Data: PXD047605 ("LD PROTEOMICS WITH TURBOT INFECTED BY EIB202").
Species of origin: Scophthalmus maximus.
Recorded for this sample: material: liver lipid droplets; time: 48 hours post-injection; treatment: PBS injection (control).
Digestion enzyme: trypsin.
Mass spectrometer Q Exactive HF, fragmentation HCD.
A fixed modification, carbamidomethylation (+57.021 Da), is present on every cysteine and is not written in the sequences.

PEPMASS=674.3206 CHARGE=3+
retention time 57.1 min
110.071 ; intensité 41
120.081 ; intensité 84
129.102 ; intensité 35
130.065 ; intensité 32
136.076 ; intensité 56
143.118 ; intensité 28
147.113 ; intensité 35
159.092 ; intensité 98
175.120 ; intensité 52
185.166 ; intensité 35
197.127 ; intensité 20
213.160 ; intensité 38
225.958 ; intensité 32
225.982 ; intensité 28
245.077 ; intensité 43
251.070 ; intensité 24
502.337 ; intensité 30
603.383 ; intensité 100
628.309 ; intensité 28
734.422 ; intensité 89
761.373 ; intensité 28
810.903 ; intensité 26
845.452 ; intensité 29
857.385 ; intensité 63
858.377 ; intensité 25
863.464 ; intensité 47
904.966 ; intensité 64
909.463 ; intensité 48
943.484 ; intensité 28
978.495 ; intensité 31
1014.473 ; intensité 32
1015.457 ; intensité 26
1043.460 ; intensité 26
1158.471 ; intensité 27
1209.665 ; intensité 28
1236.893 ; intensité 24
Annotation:
imm(H) 110.07
imm(Y) 136.08
imm(W) 159.09
y1 175.12
ED internal 245.08
y4 502.34
y5 603.38
b5 628.31
y6 734.42
y7-H2O 845.45
b8 857.39
b15-H2O^2+ 858.38
y7 863.46
y8 978.50
b9 1043.46
b10 1158.47
Candidate peptides:
#1 VVHYEDGGWDEMTTLLR, very high
Modified residues: none
Chemical formula: C89H133N23O29S
Calculated monoisotopic mass: 2019.9360 Da
Error: +1.9 ppm
Cleavages seen: 8 of 16
Neutral mass: 2019.940 Da
Residues whose order the peaks leave open: V1-E5, D6-G8, T14-L16